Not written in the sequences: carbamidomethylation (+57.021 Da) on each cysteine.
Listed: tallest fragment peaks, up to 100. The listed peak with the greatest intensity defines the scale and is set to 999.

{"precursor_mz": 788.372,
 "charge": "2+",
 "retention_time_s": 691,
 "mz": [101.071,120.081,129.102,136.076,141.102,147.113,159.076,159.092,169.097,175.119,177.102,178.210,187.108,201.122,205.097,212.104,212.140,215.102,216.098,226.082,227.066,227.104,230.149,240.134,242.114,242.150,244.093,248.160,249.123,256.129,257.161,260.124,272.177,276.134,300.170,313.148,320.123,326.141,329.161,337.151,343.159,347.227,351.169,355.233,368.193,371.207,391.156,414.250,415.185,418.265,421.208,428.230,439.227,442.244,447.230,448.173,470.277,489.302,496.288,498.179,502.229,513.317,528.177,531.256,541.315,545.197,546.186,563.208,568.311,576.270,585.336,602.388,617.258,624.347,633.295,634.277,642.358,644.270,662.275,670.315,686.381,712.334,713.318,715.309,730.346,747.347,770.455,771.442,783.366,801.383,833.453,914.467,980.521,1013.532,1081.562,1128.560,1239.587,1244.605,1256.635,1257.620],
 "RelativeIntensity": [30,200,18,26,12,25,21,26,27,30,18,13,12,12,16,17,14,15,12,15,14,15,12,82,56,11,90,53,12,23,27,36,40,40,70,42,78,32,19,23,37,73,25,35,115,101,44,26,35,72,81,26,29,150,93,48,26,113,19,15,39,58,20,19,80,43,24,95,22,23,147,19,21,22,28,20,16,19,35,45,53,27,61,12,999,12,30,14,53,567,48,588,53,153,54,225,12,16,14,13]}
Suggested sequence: DGFQDVLAPGEGSAGR
Probability: 99%
Modifications: none; Explained intensity: 59%; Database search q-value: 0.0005; Observed mass: 1574.729 Da; Residues whose order the peaks leave open: D1-F3, G12-G15
Peak assignments:
* 101.071 = immonium Q
* 120.081 = immonium F
* 141.102 = int AP-CO
* 159.076 = int SA
* 169.097 = int AP
* 175.119 = y1+
* 177.102 = int GF-CO
* 187.108 = int DV-CO
* 205.097 = int GF
* 215.102 = int DV
* 216.098 = int GSA
* 244.093 = int QD
* 276.134 = int FQ
* 320.123 = b3+
* 343.159 = int QDV
* 447.230 = y5+
* 545.197 = b5-H2O+
* 546.186 = b5-NH3+
* 563.208 = b5+
* 576.270 = y6+
* 633.295 = y7+
* 634.277 = a6+
* 644.270 = b6-H2O+
* 662.275 = b6+
* 712.334 = y8-H2O+
* 713.318 = y8-NH3+
* 730.346 = y8+
* 783.366 = y9-H2O+
* 801.383 = y9+
* 914.467 = y10+
* 1013.532 = y11+
* 1128.560 = y12+
* 1239.587 = y13-NH3+

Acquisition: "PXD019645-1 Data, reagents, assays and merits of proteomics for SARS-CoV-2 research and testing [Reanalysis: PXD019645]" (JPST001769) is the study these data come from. Cleavage enzyme: trypsin. Spectrometer: Orbitrap Fusion Lumos.